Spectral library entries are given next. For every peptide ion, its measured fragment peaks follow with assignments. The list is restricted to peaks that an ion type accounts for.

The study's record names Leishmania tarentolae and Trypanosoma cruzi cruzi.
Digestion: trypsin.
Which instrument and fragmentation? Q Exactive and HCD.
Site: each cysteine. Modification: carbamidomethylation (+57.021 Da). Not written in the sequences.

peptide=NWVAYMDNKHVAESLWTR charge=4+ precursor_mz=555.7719
    (159.092,100) "Imm-W"
    (171.113,21) "VA internal"
    (175.119,34) "y(1)"
    (207.113,33) "AY-CO internal"
    (209.139,5) "HV-CO internal"
    (235.108,11) "AY internal"
    (237.135,6) "HV internal"
    (243.145,5) "NK internal"
    (258.160,16) "y(2)-H2O"
    (259.139,5) "y(2)-NH3"
    (273.135,88) "a(2)"
    (276.168,30) "y(2)"
    (283.120,7) "b(2)-H2O"
    (284.103,14) "b(2)-NH3"
    (286.154,6) "WV internal"
    (301.130,34) "b(2)"
    (334.178,5) "VAY internal"
    (366.147,6) "AYM internal"
    (383.175,4) "b(3)-NH3"
    (400.198,12) "b(3)"
    (445.215,5) "y(3)-NH3"
    (454.205,4) "b(4)-NH3"
    (462.246,79) "y(3)"
    (575.330,9) "y(4)"
    (662.365,33) "y(5)"
    (791.408,27) "y(6)"
    (862.439,47) "y(7)"
    (910.952,5) "y(15)^2+"
    (961.505,17) "y(8)"
    (1098.577,22) "y(9)"
Estimated confidence: confident, 99%